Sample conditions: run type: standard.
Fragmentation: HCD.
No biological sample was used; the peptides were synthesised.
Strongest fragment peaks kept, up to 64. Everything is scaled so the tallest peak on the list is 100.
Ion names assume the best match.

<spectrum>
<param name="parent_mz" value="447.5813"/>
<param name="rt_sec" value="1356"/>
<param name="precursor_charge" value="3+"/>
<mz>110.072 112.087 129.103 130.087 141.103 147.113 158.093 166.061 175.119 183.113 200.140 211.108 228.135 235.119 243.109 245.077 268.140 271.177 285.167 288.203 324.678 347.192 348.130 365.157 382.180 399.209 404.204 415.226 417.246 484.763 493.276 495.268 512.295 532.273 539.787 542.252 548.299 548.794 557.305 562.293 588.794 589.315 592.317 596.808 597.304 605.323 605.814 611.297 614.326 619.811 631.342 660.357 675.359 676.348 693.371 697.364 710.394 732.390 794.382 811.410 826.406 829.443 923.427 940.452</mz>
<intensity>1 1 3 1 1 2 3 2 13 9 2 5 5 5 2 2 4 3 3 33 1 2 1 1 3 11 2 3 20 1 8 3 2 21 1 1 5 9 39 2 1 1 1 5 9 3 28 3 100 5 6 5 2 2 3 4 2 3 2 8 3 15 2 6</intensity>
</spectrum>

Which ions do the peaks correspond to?
112.09  imm(R-NH3)
158.09  y1-NH3
175.12  y1
200.14  a2
211.11  b2-NH3
228.14  b2
243.11  int(NQ)
245.08  int(DE)
271.18  y2-NH3
285.17  int(QR)
288.20  y2
347.19  b6-NH3(2+)
399.21  int(NQR)
415.23  y7(2+)
417.25  y3
484.76  y8-NH3(2+)
493.28  y8(2+)
495.27  b4-NH3
512.30  b4
532.27  y4
548.30  y9-H2O(2+)
548.79  y9-NH3(2+)
557.31  y9(2+)
592.32  b5-NH3
605.32  y10-H2O(2+)
605.81  y10-NH3(2+)
614.33  y10(2+)
631.34  y5
693.37  b6-NH3
710.39  b6
732.39  y6
829.44  y7

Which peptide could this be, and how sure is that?
LNQRPTVDELR
Confidence: 99%

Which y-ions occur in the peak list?
y1, y2, y3, y4, y5, y6, y7, y8, y9 and y10.

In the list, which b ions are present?
b2, b4 and b6.